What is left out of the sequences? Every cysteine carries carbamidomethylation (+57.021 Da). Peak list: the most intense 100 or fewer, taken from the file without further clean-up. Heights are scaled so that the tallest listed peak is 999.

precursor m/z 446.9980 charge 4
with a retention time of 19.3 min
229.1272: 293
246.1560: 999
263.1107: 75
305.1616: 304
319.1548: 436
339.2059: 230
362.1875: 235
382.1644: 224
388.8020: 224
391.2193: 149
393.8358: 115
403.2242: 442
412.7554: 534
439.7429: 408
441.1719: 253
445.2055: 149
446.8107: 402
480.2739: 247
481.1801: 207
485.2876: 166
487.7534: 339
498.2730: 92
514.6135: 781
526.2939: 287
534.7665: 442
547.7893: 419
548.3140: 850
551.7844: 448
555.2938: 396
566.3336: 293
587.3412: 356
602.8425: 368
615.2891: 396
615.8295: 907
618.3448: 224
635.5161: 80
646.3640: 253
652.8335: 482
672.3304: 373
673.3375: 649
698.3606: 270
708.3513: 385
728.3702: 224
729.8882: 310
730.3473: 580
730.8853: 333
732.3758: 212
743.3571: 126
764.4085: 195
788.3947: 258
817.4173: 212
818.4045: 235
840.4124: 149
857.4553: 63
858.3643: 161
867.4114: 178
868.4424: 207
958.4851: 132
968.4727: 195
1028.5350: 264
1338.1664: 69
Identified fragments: 229.13 -> y_2-NH3, 246.16 -> y_2, 487.75 -> y_9++, 551.78 -> y_10++, 615.29 -> y_5-NH3, 615.83 -> y_11++, 673.34 -> y_12++, 728.37 -> y_6-NH3, 729.89 -> y_13++
Leading candidate: VQVLDKQGATIRDDAR
Posterior probability: 0.90
Mods: none; Molecular formula: C74H129N25O26; Theoretical neutral mass: 1783.9541 Da; Explained intensity: 24%; Cleavages seen: 6 of 15; Species: Caulobacter vibrioides; Measured neutral mass: 1783.963 Da; Order not fixed by the main ion series: V1-V3, G8-D14, A15-R16

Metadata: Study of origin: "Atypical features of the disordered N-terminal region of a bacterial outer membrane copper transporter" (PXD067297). The sample was sourced from Caulobacter vibrioides NA1000. Recorded for this sample: strain: NA1000; medium: PYE. Digest: trypsin. Source instrument: timsTOF Pro.